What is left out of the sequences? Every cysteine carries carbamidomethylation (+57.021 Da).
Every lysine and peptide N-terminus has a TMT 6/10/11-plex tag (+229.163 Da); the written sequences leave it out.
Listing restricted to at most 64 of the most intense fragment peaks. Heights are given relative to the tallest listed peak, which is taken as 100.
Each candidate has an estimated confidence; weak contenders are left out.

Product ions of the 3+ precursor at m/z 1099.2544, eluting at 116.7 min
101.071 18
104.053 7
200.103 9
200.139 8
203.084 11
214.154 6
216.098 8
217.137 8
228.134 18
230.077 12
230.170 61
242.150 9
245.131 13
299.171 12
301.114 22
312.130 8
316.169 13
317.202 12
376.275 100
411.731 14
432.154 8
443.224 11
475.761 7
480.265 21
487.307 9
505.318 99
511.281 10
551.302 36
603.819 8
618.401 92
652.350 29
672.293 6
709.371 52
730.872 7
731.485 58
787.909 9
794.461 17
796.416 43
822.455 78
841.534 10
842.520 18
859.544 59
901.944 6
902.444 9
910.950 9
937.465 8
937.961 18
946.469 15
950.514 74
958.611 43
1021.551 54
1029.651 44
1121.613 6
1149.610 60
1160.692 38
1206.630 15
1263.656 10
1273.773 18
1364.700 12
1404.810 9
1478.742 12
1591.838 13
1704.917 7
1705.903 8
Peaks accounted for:
- 376.275: y1+
- 505.318: y2+
- 618.401: y3+
- 822.455: b6+
- 950.514: b7+
- 230.170: tag ion
- 1149.610: b9+
- 859.544: y5+
- 731.485: y4+
- 1021.551: b8+
- 709.371: b5+
- 1029.651: y7+
- 958.611: y6+
- 1160.692: y8+
- 551.302: b3+
- 652.350: b4+
- 301.114: internal-NDA
- 480.265: b2+
- 1273.773: y9+
- 842.520: y5-NH3+
- 228.134: internal-NI
- 101.071: imm. Q
- 794.461: a6+
- 1206.630: b10+
- 316.169: internal-AML
- 245.131: internal-ML
- 1591.838: b14+
- 299.171: internal-GIQ
- 317.202: b1+
- 1364.700: b12+
- 1478.742: b13+
- 230.077: internal-ND
- 443.224: internal-TNIN
- 203.084: internal-AM
- 1263.656: b11+
- 841.534: y5-H2O+
- 487.307: y2-H2O+
- 242.150: internal-IQ
- 200.103: internal-QA
- 1404.810: y10+
- 217.137: internal-ML-CO
- 216.098: internal-TN
- 200.139: internal-NI-CO
- 432.154: internal-NDAM
- 1704.917: y13+
- 104.053: imm. M
- 214.154: internal-IQ-CO
- 1121.613: a9+
Putative peptide: SYATGIQAQGGTNINDAMLMAVQLLEK
Estimated confidence: confident
Other contenders: none
Modifications: only the fixed ones; Chemical formula: C137[13C]8H241N35[15N]2O45S2; Error: +1.7 ppm; Matched intensity: 88%; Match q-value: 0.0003; Protein's organism: Bos taurus; Observed mass: 3294.741 Da; Order not shown by the fragments: N15-A17

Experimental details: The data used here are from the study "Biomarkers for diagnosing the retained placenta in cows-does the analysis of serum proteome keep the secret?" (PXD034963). Organism: Bos taurus. The study asked whether the serum proteome of dairy cows reveals biomarkers of retained placenta. Serum collected 12-24 h after calving from 9 cows with retained placenta and 6 with physiologic puerperium was compared by TMT-labelled LC-MS/MS, with each run holding five samples plus a pooled internal standard. Recorded for this sample: material: serum; time: 12-24 h after calving; mixed groups: retained placenta and physiologic puerperium samples plus pooled internal standard. The sample was digested using trypsin. Instrument for these spectra: Q Exactive.